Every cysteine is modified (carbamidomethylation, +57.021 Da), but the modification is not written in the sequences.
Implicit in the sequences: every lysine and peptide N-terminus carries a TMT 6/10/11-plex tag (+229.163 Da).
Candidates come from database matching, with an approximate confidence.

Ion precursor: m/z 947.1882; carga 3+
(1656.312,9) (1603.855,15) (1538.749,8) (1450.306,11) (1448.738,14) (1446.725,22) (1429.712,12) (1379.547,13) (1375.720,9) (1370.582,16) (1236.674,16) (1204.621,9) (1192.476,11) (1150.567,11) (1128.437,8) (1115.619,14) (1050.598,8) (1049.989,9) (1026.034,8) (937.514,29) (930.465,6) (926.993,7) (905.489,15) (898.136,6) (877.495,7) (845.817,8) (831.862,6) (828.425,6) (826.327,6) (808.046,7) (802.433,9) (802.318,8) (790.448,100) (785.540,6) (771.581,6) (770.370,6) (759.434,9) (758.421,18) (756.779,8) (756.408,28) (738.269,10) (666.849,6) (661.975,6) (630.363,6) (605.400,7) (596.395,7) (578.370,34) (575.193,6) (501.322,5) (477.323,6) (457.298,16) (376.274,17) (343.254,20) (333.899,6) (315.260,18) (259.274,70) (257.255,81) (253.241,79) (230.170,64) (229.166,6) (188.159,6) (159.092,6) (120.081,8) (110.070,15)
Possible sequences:
- INPSDFKDLDWLFPDTTK | secure
PTMs: only the fixed ones; Elemental formula: C124[13C]12H206N25[15N]3O37; Theoretical neutral mass: 2838.5412 Da; Mass error: +0.5 ppm; Explained intensity: 38%; Bonds covered: 10 of 17; Neutral mass: 2838.543 Da
Fragment annotation: 120.081 -> imm. F, 159.092 -> imm. W, 230.170 -> whole tag, 315.260 -> a1, 343.254 -> b1, 376.274 -> y1, 457.298 -> b2, 477.323 -> y2, 578.370 -> y3, 756.408 -> b5, 790.448 -> y5, 802.433 -> b10++, 937.514 -> y6, 1050.598 -> y7, 1236.674 -> y8, 1603.855 -> b10

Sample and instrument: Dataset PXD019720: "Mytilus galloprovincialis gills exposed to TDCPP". Derived from Mytilus galloprovincialis. The sample was digested using trypsin. MS used: LTQ Orbitrap Elite.